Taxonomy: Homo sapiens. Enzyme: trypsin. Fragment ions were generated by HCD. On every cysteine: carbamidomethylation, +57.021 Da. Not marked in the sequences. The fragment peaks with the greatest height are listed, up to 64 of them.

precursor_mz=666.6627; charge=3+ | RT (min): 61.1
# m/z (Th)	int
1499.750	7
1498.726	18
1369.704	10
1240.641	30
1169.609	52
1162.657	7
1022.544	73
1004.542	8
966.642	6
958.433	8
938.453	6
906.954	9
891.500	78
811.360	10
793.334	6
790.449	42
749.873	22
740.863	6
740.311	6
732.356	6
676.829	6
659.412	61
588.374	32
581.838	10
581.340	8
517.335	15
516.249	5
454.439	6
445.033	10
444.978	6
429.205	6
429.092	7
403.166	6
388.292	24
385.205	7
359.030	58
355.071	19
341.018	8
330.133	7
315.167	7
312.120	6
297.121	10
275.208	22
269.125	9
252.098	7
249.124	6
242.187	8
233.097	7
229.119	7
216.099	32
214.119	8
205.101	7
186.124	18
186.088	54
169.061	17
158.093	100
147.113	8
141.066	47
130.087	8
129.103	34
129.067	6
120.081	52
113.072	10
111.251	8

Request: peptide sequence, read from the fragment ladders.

The 3+ precursor at m/z 666.6627 corresponds to a neutral mass of 1996.966 Da.

y-ion ladder, read starting at the C-terminus, from H2O plus a proton (19.018):
y1 147.113: +128.095 = K
y2 275.208: +128.095 = K
y3 388.292: +113.084 = L/I
y4 517.335: +129.043 = E
y5 588.374: +71.039 = A
y6 659.412: +71.038 = A
y7 790.449: +131.037 = M
y8 891.500: +101.051 = T
y9 1022.544: +131.044 = M
y10 1169.609: +147.065 = F
y11 1240.641: +71.032 = A
y13 1498.726: +258.085 = a mass that would fit E + E
From the last y ion up to MH+: 499.25 = an open gap

Sequence with mass gaps: <gap 499.25><gap 258.085>AFMTMAAELKK. L is written for L/I.

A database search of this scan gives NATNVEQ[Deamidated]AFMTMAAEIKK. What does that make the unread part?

- NATNV: calculated 499.239, observed 499.25
- EQ[Deamidated]: calculated 258.085, observed 258.085
The peptide's calculated mass is 1996.960 Da.

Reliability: 98%
Annotated peaks:
ion	m/z
F immonium	120.081
y1-H2O	129.103
y1-NH3	130.087
y1	147.113
a2	158.093
b2-NH3	169.061
b2	186.088
int(NV-CO)	186.124
int(MT-CO)	205.101
int(NV)	214.119
int(TN)	216.099
int(VE)	229.119
int(MT)	233.097
int(IK)	242.187
b3-H2O	269.125
y2	275.208
int(EQ[Deamidated]A-H2O)	312.120
int(TNV)	315.167
int(EQ[Deamidated]A)	330.133
y3	388.292
int(MAAE)	403.166
y4	517.335
y5	588.374
y6	659.412
y12-NH3++	676.829
y13-H2O++	740.863
y13++	749.873
y7	790.449
b8-H2O	811.360
y8	891.500
y16++	906.954
b9-H2O	958.433
y9-H2O	1004.542
y9	1022.544
y10	1169.609
y11	1240.641
y12	1369.704
y13	1498.726